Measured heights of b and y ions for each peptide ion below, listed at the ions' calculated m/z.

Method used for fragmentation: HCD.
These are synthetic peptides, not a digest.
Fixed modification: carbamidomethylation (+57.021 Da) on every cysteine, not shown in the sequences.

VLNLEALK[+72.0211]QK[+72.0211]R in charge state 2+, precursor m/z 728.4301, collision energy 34
175.12 48 y1
213.16 62 b2
327.20 53 b3
375.24 13 y2
440.29 5 b4
503.29 32 y3
569.33 3 b5
622.35 3 y9²⁺
640.37 3 b6
703.41 47 y4
816.49 43 y5
887.53 100 y6
1016.57 99 y7
1129.66 41 y8
1243.70 48 y9
1356.78 4 y10

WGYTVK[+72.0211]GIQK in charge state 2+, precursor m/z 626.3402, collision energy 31
147.11 69 y1
244.11 54 b2
275.17 25 y2
372.73 6 y6²⁺
388.26 7 y3
407.17 12 b3
423.26 16 y7²⁺
432.72 6 b7²⁺
445.28 66 y4
504.79 6 y8²⁺
508.22 1 b4
645.39 66 y5
744.46 26 y6
807.40 4 b6
845.51 100 y7
977.51 2 b8
1008.57 30 y8
1065.59 59 y9

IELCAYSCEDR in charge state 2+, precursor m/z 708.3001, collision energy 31
175.12 38 y1
243.13 100 b2
290.15 8 y2
333.63 1 y5²⁺
356.22 8 b3
415.16 5 y6²⁺
419.19 6 y3
516.25 3 b4
530.69 5 y8²⁺
579.22 8 y4
666.25 39 y5
829.31 43 y6
837.38 1 b7
900.35 57 y7
1060.38 35 y8
1173.47 30 y9
1302.51 6 y10

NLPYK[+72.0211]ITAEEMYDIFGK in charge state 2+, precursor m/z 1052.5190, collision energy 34
147.11 22 y1
204.13 67 y2
228.13 32 b2
325.19 32 b3
351.20 88 y3
464.29 49 y4
579.31 37 y5
652.30 14 y11²⁺
688.37 20 b5
742.38 29 y6
873.42 21 y7
1002.46 24 y8
1131.50 28 y9
1202.54 42 y10
1303.59 100 y11
1416.67 54 y12
1616.79 14 y13
1779.85 7 y14
1876.90 8 y15

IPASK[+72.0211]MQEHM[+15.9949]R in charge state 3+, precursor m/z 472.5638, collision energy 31
175.12 100 y1
211.14 23 b2
230.11 10 y3²⁺
282.18 6 b3
285.17 2 b5²⁺
294.63 1 y4²⁺
322.15 22 y2
424.18 10 y6²⁺
459.21 9 y3
567.76 54 y8²⁺
569.33 10 b5
588.26 17 y4
603.27 68 y9²⁺
651.80 78 y10²⁺
700.37 5 b6
716.31 18 y5
828.43 1 b7
847.35 11 y6
1134.50 1 y8
1205.54 3 y9

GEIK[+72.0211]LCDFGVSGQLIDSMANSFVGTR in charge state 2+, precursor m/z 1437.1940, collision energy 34
175.12 56 y1
187.07 12 b2
300.16 30 b3
333.19 95 y3
432.26 38 y4
500.27 71 b4
579.32 25 y5
613.36 15 b5
666.36 34 y6
780.40 32 y7
851.44 53 y8
982.48 22 y9
1011.98 25 b18²⁺
1069.51 100 y10
1092.50 12 b9
1184.54 67 y11
1297.62 41 y12
1410.70 25 y13
1595.78 23 y15
1682.82 55 y16
1838.91 16 y18